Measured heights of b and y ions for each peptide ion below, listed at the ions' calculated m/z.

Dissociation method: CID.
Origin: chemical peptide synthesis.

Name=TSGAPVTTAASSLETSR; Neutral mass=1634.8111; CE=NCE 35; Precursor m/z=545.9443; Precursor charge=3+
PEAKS
175.119 ... 29 "y1", 182.103 ... 5 "y3++", 189.087 ... 156 "b2"
246.108 ... 61 "b3", 246.624 ... 61 "y4++", 262.151 ... 37 "y2"
303.166 ... 58 "y5++", 317.146 ... 189 "b4", 346.682 ... 46 "y6++"
363.199 ... 400 "y3", 390.198 ... 111 "y7++", 414.198 ... 70 "b5"
425.717 ... 55 "y8++", 461.235 ... 130 "y9++", 492.241 ... 948 "y4"
511.759 ... 89 "y10++", 513.267 ... 295 "b6", 562.283 ... 42 "y11++"
605.325 ... 383 "y5", 611.817 ... 92 "y12++", 614.314 ... 138 "b7"
660.344 ... 463 "y13++", 692.357 ... 245 "y6", 695.862 ... 37 "y14++"
715.362 ... 436 "b8", 724.373 ... 999 "y15++", 767.889 ... 34 "y16++"
779.389 ... 349 "y7", 786.399 ... 138 "b9", 850.427 ... 294 "y8"
857.436 ... 120 "b10", 921.464 ... 26 "y9", 944.468 ... 114 "b11"
1022.511 ... 6 "y10", 1031.500 ... 82 "b12", 1123.559 ... 5 "y11"
1144.584 ... 7 "b13", 1273.627 ... 2 "b14"

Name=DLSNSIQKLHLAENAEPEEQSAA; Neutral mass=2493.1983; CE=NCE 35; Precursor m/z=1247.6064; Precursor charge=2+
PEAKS
376.183 ... 4 "y4", 430.193 ... 2 "b4", 505.225 ... 15 "y5"
517.225 ... 18 "b5", 625.349 ... 21 "b11++", 630.309 ... 19 "b6"
634.268 ... 5 "y6", 725.388 ... 8 "b13++", 731.321 ... 562 "y7"
748.337 ... 9 "y14++", 758.368 ... 22 "b7", 782.410 ... 11 "b14++"
817.928 ... 10 "b15++", 860.363 ... 67 "y8", 882.450 ... 49 "b16++"
886.463 ... 28 "b8", 931.400 ... 36 "y9", 989.497 ... 24 "y18++"
995.497 ... 58 "b18++", 999.547 ... 207 "b9", 1033.013 ... 49 "y19++"
1045.443 ... 93 "y10", 1060.019 ... 141 "b19++", 1090.035 ... 50 "y20++"
1124.048 ... 200 "b20++", 1133.551 ... 96 "y21++", 1136.606 ... 255 "b10"
1167.564 ... 144 "b21++", 1174.486 ... 58 "y11", 1190.093 ... 290 "y22++"
1203.083 ... 304 "b22++", 1245.523 ... 1 "y12", 1249.690 ... 33 "b11"
1320.727 ... 218 "b12", 1358.607 ... 78 "y13", 1449.770 ... 230 "b13"
1495.666 ... 242 "y14", 1563.812 ... 110 "b14", 1608.750 ... 71 "y15"
1634.850 ... 214 "b15", 1736.845 ... 72 "y16", 1763.892 ... 999 "b16"
1860.945 ... 13 "b17", 1864.904 ... 24 "y17", 1977.988 ... 9 "y18"
1989.988 ... 41 "b18"

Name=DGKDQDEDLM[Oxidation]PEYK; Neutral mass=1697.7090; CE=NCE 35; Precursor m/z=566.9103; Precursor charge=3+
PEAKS
173.056 ... 5 "b2", 208.592 ... 1 "b4++", 268.639 ... 42 "y4++"
272.622 ... 2 "b5++", 301.151 ... 29 "b3", 310.176 ... 77 "y2"
330.135 ... 27 "b6++", 342.157 ... 74 "y5++", 394.656 ... 92 "b7++"
398.699 ... 154 "y6++", 416.178 ... 23 "b4", 439.219 ... 7 "y3"
452.170 ... 178 "b8++", 456.213 ... 75 "y7++", 508.712 ... 171 "b9++"
520.734 ... 22 "y8++", 536.271 ... 999 "y4", 544.236 ... 61 "b5"
578.247 ... 11 "y9++", 582.230 ... 285 "b10++", 630.756 ... 1 "b11++"
642.277 ... 16 "y10++", 659.263 ... 75 "b6", 683.307 ... 417 "y5"
695.277 ... 96 "b12++", 699.790 ... 12 "y11++", 763.838 ... 20 "y12++"
776.809 ... 127 "b13++", 788.306 ... 74 "b7", 792.348 ... 9 "y13++"
796.391 ... 121 "y6", 903.333 ... 155 "b8", 911.418 ... 158 "y7"
1016.417 ... 39 "b9", 1040.460 ... 10 "y8", 1155.487 ... 1 "y9"
1163.452 ... 26 "b10", 1283.546 ... 1 "y10", 1389.547 ... 1 "b12"

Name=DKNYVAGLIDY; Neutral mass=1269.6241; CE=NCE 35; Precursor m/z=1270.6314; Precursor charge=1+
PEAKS
358.172 ... 2 "b3", 410.192 ... 7 "y3", 521.235 ... 37 "b4"
523.276 ... 5 "y4", 580.298 ... 8 "y5", 620.304 ... 141 "b5"
651.335 ... 29 "y6", 691.341 ... 172 "b6", 748.362 ... 70 "b7"
750.403 ... 36 "y7", 861.446 ... 583 "b8", 913.467 ... 38 "y8"
974.531 ... 999 "b9", 1027.510 ... 26 "y9", 1089.557 ... 947 "b10"
1155.604 ... 215 "y10"

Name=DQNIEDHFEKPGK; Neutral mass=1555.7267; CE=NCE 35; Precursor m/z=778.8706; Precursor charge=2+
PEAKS
244.093 ... 112 "b2", 301.187 ... 633 "y3", 353.200 ... 2 "y6++"
358.136 ... 239 "b3", 421.730 ... 17 "y7++", 429.282 ... 334 "y4"
471.220 ... 237 "b4", 479.243 ... 35 "y8++", 500.212 ... 36 "b8++"
558.325 ... 134 "y5", 564.733 ... 51 "b9++", 600.262 ... 155 "b5"
600.306 ... 155 "y10++", 628.781 ... 29 "b10++", 657.328 ... 470 "y11++"
677.307 ... 32 "b11++", 705.393 ... 304 "y6", 705.818 ... 304 "b12++"
715.289 ... 889 "b6", 721.357 ... 752 "y12++", 842.452 ... 769 "y7"
852.348 ... 207 "b7", 957.479 ... 226 "y8", 999.417 ... 281 "b8"
1086.521 ... 511 "y9", 1128.459 ... 612 "b9", 1199.605 ... 85 "y10"
1256.554 ... 999 "b10", 1313.648 ... 68 "y11", 1353.607 ... 7 "b11"
1410.628 ... 24 "b12"